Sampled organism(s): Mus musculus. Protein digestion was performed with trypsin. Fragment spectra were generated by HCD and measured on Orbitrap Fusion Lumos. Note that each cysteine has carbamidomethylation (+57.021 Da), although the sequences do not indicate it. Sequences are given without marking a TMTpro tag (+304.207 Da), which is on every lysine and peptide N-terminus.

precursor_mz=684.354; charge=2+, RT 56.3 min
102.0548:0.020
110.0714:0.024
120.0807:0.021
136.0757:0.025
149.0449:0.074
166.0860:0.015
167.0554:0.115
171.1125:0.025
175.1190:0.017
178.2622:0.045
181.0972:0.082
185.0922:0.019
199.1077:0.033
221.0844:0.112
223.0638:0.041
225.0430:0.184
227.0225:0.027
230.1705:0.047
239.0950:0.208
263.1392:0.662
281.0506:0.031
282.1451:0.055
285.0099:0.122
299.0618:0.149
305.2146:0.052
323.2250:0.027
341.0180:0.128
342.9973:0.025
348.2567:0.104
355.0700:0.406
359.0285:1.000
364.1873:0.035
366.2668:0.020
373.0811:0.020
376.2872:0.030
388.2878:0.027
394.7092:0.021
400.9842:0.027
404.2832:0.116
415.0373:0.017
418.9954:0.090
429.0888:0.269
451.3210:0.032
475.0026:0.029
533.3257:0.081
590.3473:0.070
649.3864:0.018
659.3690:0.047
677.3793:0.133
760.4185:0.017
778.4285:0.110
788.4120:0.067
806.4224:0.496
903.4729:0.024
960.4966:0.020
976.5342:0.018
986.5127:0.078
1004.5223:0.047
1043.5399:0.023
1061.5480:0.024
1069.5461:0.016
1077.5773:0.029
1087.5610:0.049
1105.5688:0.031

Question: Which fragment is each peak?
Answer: 263.1392 is y2, 806.4224 is b5, 677.3793 is b4, 404.2832 is b1, 778.4285 is a5, 533.3257 is b2, 986.5127 is b7-H2O, 590.3473 is b3, 788.4120 is b5-H2O, 305.2146 is intact tag, 1087.5610 is b8-H2O, 1004.5223 is b7, 659.3690 is b4-H2O, 364.1873 is y3, 1105.5688 is b8, 376.2872 is a1, 1077.5773 is a8, 903.4729 is b6, 120.0807 is imm F, 102.0548 is imm E, 649.3864 is a4, 976.5342 is a7, 166.0860 is y1

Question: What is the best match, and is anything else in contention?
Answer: VEGSEPTTPF (99%)

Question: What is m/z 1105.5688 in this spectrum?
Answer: What appears at m/z 1105.5688 is b8, namely the first 8 residues (VEGSEPTT), charge 1+.